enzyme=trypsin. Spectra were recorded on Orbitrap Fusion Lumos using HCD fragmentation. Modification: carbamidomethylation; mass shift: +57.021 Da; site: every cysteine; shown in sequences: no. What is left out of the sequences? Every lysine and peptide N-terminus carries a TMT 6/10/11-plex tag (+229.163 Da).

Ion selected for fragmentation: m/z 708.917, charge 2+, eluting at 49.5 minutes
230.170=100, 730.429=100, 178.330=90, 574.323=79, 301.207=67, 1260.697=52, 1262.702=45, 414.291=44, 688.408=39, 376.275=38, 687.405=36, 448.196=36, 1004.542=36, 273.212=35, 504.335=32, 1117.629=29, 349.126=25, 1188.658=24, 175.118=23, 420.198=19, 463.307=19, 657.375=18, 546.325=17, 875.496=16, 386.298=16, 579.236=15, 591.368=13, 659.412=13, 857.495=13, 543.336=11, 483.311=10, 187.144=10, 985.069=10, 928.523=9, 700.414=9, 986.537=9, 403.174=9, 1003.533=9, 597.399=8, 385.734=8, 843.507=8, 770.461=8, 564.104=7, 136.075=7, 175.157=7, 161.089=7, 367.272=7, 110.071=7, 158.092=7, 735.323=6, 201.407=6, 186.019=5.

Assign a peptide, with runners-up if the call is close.
1. AICIPEGAK (99%)

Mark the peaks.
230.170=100 intact tag, 730.429=100 y5, 178.330=90 ?, 574.323=79 b3, 301.207=67 b1, 1260.697=52 ?, 1262.702=45 ?, 414.291=44 b2, 688.408=39 ?, 376.275=38 y1, 687.405=36 b4, 448.196=36 ?, 1004.542=36 ?, 273.212=35 a1, 504.335=32 y3, 1117.629=29 ?, 349.126=25 ?, 1188.658=24 ?, 175.118=23 ?, 420.198=19 ?, 463.307=19 ?, 657.375=18 ?, 546.325=17 a3, 875.496=16 ?, 386.298=16 a2, 579.236=15 ?, 591.368=13 ?, 659.412=13 a4, 857.495=13 ?, 543.336=11 ?, 483.311=10 ?, 187.144=10 ?, 985.069=10 ?, 928.523=9 ?, 700.414=9 ?, 986.537=9 ?, 403.174=9 ?, 1003.533=9 ?, 597.399=8 ?, 385.734=8 ?, 843.507=8 y6, 770.461=8 ?, 564.104=7 ?, 136.075=7 ?, 175.157=7 ?, 161.089=7 ?, 367.272=7 ?, 110.071=7 ?, 158.092=7 ?, 735.323=6 ?, 201.407=6 ?, 186.019=5 ?.

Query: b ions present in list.
b1, b2, b3 and b4.

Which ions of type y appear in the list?
y1, y3, y5 and y6.

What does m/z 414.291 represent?
m/z 414.291 represents b2, namely the first 2 residues (AI), charge 1+.

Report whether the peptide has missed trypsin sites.
Zero missed sites.